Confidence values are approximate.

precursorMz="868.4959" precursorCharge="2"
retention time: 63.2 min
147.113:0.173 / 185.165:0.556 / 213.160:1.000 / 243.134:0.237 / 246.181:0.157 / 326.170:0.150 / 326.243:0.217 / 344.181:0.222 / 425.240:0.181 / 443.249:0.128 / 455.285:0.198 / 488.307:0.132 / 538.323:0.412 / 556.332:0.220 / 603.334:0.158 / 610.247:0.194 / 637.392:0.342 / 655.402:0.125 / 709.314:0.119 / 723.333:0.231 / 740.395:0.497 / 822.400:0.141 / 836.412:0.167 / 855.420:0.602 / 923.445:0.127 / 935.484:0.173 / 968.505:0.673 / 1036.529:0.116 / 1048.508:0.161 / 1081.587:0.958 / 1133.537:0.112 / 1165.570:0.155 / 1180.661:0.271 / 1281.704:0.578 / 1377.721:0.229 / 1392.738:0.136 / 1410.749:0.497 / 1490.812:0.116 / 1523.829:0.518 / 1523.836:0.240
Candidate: VIIETVLLDHDEIVK (confidence 0.99)
Formula: C79H134N18O25; Theoretical neutral mass: 1734.9768 Da; Error: +0.3 ppm; Share of listed intensity explained: 82%; Bond coverage: 13 of 14; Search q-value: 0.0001; Observed mass: 1734.977 Da
Peak assignments:
147.113:0.173 [y1] / 185.165:0.556 [a2] / 213.160:1.000 [b2] / 243.134:0.237 [int. IE] / 246.181:0.157 [y2] / 326.170:0.150 [int. IET-H2O] / 326.243:0.217 [b3] / 344.181:0.222 [int. IET] / 425.240:0.181 [?] / 443.249:0.128 [int. IETV] / 455.285:0.198 [b4] / 488.307:0.132 [y4] / 538.323:0.412 [b5-H2O] / 556.332:0.220 [b5] / 603.334:0.158 [y5] / 610.247:0.194 [?] / 637.392:0.342 [b6-H2O] / 655.402:0.125 [b6] / 709.314:0.119 [?] / 723.333:0.231 [?] / 740.395:0.497 [y6] / 822.400:0.141 [?] / 836.412:0.167 [?] / 855.420:0.602 [y7] / 923.445:0.127 [?] / 935.484:0.173 [?] / 968.505:0.673 [y8] / 1036.529:0.116 [?] / 1048.508:0.161 [?] / 1081.587:0.958 [y9] / 1133.537:0.112 [?] / 1165.570:0.155 [?] / 1180.661:0.271 [y10] / 1281.704:0.578 [y11] / 1377.721:0.229 [b12] / 1392.738:0.136 [y12-H2O] / 1410.749:0.497 [y12] / 1490.812:0.116 [b13] / 1523.829:0.518 [y13] / 1523.836:0.240 [?]

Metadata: In terms of species, the sample is from Staphylococcus aureus. The sample: extract: insoluble protein fraction, trypsin digest. Cleaved with trypsin. The data come from Q Exactive.